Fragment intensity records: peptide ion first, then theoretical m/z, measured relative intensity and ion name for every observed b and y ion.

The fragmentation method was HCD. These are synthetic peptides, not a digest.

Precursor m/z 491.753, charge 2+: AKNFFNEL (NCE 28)
add_peak(132.102, 999) <y1>
add_peak(200.139, 193) <b2>
add_peak(261.145, 81) <y2>
add_peak(314.182, 81) <b3>
add_peak(361.685, 64) <b6(2+)>
add_peak(375.187, 97) <y3>
add_peak(426.206, 81) <b7(2+)>
add_peak(461.251, 177) <b4>
add_peak(522.256, 32) <y4>
add_peak(608.319, 193) <b5>
add_peak(722.362, 226) <b6>
add_peak(911.462, 48) <y7>

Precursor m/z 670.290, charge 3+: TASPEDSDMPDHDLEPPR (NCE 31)
add_peak(173.092, 709) <b2>
add_peak(175.119, 100) <y1>
add_peak(260.124, 180) <b3>
add_peak(272.172, 40) <y2>
add_peak(369.224, 999) <y3>
add_peak(432.222, 180) <y7(2+)>
add_peak(489.736, 30) <y8(2+)>
add_peak(498.267, 150) <y4>
add_peak(538.262, 410) <y9(2+)>
add_peak(601.246, 40) <b6>
add_peak(603.782, 400) <y10(2+)>
add_peak(611.351, 270) <y5>
add_peak(661.296, 80) <y11(2+)>
add_peak(704.812, 260) <y12(2+)>
add_peak(726.378, 280) <y6>
add_peak(762.325, 529) <y13(2+)>
add_peak(826.846, 380) <y14(2+)>
add_peak(863.437, 230) <y7>
add_peak(875.373, 480) <y15(2+)>
add_peak(918.889, 220) <y16(2+)>
add_peak(954.407, 10) <y17(2+)>
add_peak(978.464, 70) <y8>
add_peak(1075.517, 599) <y9>
add_peak(1206.557, 110) <y10>
add_peak(1321.584, 40) <y11>
add_peak(1408.616, 30) <y12>
add_peak(1523.643, 40) <y13>
add_peak(1652.686, 20) <y14>

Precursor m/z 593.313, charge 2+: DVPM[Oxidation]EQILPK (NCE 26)
add_peak(215.103, 30) <b2>
add_peak(244.166, 80) <y2>
add_peak(357.250, 10) <y3>
add_peak(486.265, 999) <y8(2+)>
add_peak(727.435, 20) <y6>
add_peak(874.470, 10) <y7>
add_peak(971.523, 120) <y8>

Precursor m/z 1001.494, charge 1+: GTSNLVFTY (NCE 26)
add_peak(159.076, 20) <b2>
add_peak(182.081, 20) <y1>
add_peak(283.129, 160) <y2>
add_peak(360.151, 90) <b4>
add_peak(430.197, 100) <y3>
add_peak(473.235, 719) <b5>
add_peak(529.266, 90) <y4>
add_peak(572.304, 999) <b6>
add_peak(642.350, 40) <y5>
add_peak(719.372, 500) <b7>
add_peak(820.420, 390) <b8>

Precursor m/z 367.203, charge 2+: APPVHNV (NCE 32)
add_peak(118.086, 110) <y1>
add_peak(169.097, 350) <b2>
add_peak(232.129, 180) <y2>
add_peak(331.685, 280) <y6(2+)>
add_peak(369.188, 999) <y3>
add_peak(468.257, 110) <y4>
add_peak(565.309, 719) <y5>
add_peak(662.362, 90) <y6>

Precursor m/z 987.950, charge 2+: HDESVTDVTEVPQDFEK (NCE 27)
add_peak(147.113, 40) <y1>
add_peak(253.093, 240) <b2>
add_peak(276.155, 50) <y2>
add_peak(382.136, 100) <b3>
add_peak(423.224, 90) <y3>
add_peak(469.168, 80) <b4>
add_peak(538.251, 70) <y4>
add_peak(568.236, 150) <b5>
add_peak(666.309, 20) <y5>
add_peak(669.284, 70) <b6>
add_peak(763.362, 999) <y6>
add_peak(784.311, 160) <b7>
add_peak(862.430, 170) <y7>
add_peak(883.379, 180) <b8>
add_peak(984.427, 70) <b9>
add_peak(991.473, 60) <y8>
add_peak(1092.521, 200) <y9>
add_peak(1113.469, 180) <b10>
add_peak(1191.589, 100) <y10>
add_peak(1212.538, 519) <b11>
add_peak(1306.616, 80) <y11>
add_peak(1407.664, 180) <y12>
add_peak(1437.649, 20) <b13>
add_peak(1506.732, 40) <y13>
add_peak(1552.676, 30) <b14>
add_peak(1593.764, 50) <y14>
add_peak(1699.745, 10) <b15>
add_peak(1722.807, 80) <y15>
add_peak(1828.787, 20) <b16>
add_peak(1837.834, 30) <y16>

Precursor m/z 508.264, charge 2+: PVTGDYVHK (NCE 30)
add_peak(147.113, 60) <y1>
add_peak(197.128, 460) <b2>
add_peak(284.172, 250) <y2>
add_peak(298.176, 80) <b3>
add_peak(383.240, 40) <y3>
add_peak(410.203, 40) <y7(2+)>
add_peak(435.211, 50) <b8(2+)>
add_peak(459.738, 20) <y8(2+)>
add_peak(470.225, 40) <b5>
add_peak(546.303, 70) <y4>
add_peak(633.288, 40) <b6>
add_peak(661.330, 30) <y5>
add_peak(718.352, 160) <y6>
add_peak(732.356, 40) <b7>
add_peak(819.400, 999) <y7>
add_peak(869.415, 30) <b8>
add_peak(918.468, 230) <y8>

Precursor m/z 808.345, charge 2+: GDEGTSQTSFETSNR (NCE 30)
add_peak(173.056, 120) <b2>
add_peak(175.119, 50) <y1>
add_peak(289.162, 70) <y2>
add_peak(302.098, 100) <b3>
add_peak(359.120, 50) <b4>
add_peak(376.194, 230) <y3>
add_peak(460.167, 120) <b5>
add_peak(477.242, 370) <y4>
add_peak(535.249, 10) <y9(2+)>
add_peak(547.199, 60) <b6>
add_peak(606.284, 320) <y5>
add_peak(629.289, 20) <y11(2+)>
add_peak(675.258, 60) <b7>
add_peak(722.321, 40) <y13(2+)>
add_peak(753.353, 360) <y6>
add_peak(776.306, 50) <b8>
add_peak(840.385, 709) <y7>
add_peak(941.432, 999) <y8>
add_peak(1069.491, 410) <y9>
add_peak(1156.523, 729) <y10>
add_peak(1257.571, 130) <y11>
add_peak(1314.592, 130) <y12>

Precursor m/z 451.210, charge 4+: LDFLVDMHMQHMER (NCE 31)
add_peak(175.119, 180) <y1>
add_peak(229.118, 230) <b2>
add_peak(286.634, 10) <y4(2+)>
add_peak(304.162, 80) <y2>
add_peak(323.478, 30) <y7(3+)>
add_peak(367.158, 50) <y8(3+)>
add_peak(376.187, 130) <b3>
add_peak(405.500, 20) <y9(3+)>
add_peak(416.184, 50) <y6(2+)>
add_peak(435.202, 160) <y3>
add_peak(438.523, 90) <y10(3+)>
add_peak(476.218, 40) <y11(3+)>
add_peak(484.713, 559) <y7(2+)>
add_peak(550.233, 509) <y8(2+)>
add_peak(572.261, 250) <y4>
add_peak(607.747, 639) <y9(2+)>
add_peak(657.281, 999) <y10(2+)>
add_peak(700.320, 300) <y5>
add_peak(713.823, 509) <y11(2+)>
add_peak(831.360, 420) <y6>
add_peak(968.419, 120) <y7>
add_peak(1099.459, 40) <y8>
add_peak(1214.486, 50) <y9>

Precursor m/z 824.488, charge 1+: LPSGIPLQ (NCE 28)
add_peak(211.144, 130) <b2>
add_peak(260.160, 180) <y2>
add_peak(298.176, 20) <b3>
add_peak(355.198, 120) <b4>
add_peak(468.282, 30) <b5>
add_peak(470.297, 390) <y4>
add_peak(527.319, 370) <y5>
add_peak(565.334, 430) <b6>
add_peak(614.351, 160) <y6>
add_peak(711.404, 999) <y7>

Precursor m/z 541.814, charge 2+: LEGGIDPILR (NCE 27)
add_peak(175.119, 20) <y1>
add_peak(243.134, 350) <b2>
add_peak(288.203, 10) <y2>
add_peak(300.155, 40) <b3>
add_peak(357.177, 60) <b4>
add_peak(470.261, 20) <b5>
add_peak(485.272, 20) <y9(2+)>
add_peak(498.340, 320) <y4>
add_peak(585.288, 20) <b6>
add_peak(613.367, 220) <y5>
add_peak(726.451, 50) <y6>
add_peak(783.472, 80) <y7>
add_peak(840.494, 999) <y8>
add_peak(969.536, 130) <y9>